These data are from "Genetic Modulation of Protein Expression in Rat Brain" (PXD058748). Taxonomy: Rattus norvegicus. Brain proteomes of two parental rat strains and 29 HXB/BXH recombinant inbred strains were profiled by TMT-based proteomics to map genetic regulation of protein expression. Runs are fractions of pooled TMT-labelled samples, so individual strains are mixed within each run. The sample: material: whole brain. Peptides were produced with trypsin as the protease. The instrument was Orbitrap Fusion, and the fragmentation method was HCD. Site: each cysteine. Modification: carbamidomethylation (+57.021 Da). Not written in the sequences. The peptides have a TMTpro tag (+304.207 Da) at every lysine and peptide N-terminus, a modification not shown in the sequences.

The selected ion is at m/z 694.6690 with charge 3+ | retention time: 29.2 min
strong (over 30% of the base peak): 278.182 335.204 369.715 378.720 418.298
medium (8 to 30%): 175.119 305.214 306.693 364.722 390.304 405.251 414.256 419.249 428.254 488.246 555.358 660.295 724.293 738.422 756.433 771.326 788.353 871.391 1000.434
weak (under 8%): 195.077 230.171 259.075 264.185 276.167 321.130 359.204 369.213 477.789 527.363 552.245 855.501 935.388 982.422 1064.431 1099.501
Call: IHGGSVVEM[Oxidation]QGDEM[Oxidation]TR
Match probability: 99%
Could also be: nothing close
Chemical formula: C78[13C]7H141N23[15N]2O31S2 | Share of listed intensity explained: 78% | Bonds covered: 11 of 15 | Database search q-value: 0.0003 | Protein: Isocitrate dehydrogenase [NADP] cytoplasmic (Idh1, P41562) | Location: 5-20 | Species: Rattus norvegicus
Annotation:
- b5-H2O(2+), 369.715
- b1, 418.298
- b5(2+), 378.720
- b4(2+), 335.204
- b2(2+), 278.182
- b6-H2O(2+), 419.249
- b3(2+), 306.693
- y4-CH4SO, 488.246
- y6-CH4SO, 660.295
- b2, 555.358
- a1, 390.304
- b6(2+), 428.254
- y7-CH4SO, 788.353
- y6, 724.293
- y1, 175.119
- b5-H2O, 738.422
- whole tag, 305.214
- b5, 756.433
- y4, 552.245
- y3-CH4SO, 359.204
- y9-CH4SO, 1064.431
- y8-CH4SO, 935.388
- b7(2+), 477.789
- y2, 276.167
- b6, 855.501
- a2, 527.363